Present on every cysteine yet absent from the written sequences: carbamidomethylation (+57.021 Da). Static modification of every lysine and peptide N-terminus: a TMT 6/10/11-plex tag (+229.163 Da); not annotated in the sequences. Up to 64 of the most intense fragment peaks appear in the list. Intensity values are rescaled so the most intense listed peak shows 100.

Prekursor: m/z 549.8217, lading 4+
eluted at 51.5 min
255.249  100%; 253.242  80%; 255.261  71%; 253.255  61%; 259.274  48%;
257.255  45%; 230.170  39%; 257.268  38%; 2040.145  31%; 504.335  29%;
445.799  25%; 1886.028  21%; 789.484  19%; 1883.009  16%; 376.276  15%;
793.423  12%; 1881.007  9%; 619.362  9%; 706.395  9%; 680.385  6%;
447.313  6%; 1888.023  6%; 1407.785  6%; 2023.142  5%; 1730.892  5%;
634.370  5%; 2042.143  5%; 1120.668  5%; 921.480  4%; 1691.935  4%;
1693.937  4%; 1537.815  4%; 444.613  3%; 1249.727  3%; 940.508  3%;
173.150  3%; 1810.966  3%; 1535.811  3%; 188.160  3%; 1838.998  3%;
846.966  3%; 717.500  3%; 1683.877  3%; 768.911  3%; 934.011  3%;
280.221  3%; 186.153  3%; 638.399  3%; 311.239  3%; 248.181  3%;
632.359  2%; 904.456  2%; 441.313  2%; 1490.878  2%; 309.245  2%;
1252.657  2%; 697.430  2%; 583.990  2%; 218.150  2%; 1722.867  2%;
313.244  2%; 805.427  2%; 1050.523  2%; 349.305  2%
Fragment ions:
- y1, 376.276
- y2, 447.313
- y3, 504.335
- y4, 619.362
- y5, 706.395
- y6, 793.423
- y7, 921.480
- y8, 1050.523
- y9, 1407.785
- y11++, 805.427
- b3, 789.484
- b5++, 638.399
- b7, 1490.878
- b9++, 846.966
- b10+++, 583.990
- y7-NH3, 904.456
- intact tag, 230.170
Sequence: KSDKEQSSN[Deamidated]GAK
Estimated confidence: high, 99%
Elemental formula: C82[13C]16H166N20[15N]4O31
Intensity explained: 20%
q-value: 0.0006
Organism: Mytilus galloprovincialis
Order taken from the database: S2-D3

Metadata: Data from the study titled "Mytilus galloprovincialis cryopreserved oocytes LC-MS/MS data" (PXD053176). The sample material stems from Mytilus galloprovincialis. The protease here was trypsin. Spectra from LTQ Orbitrap Elite.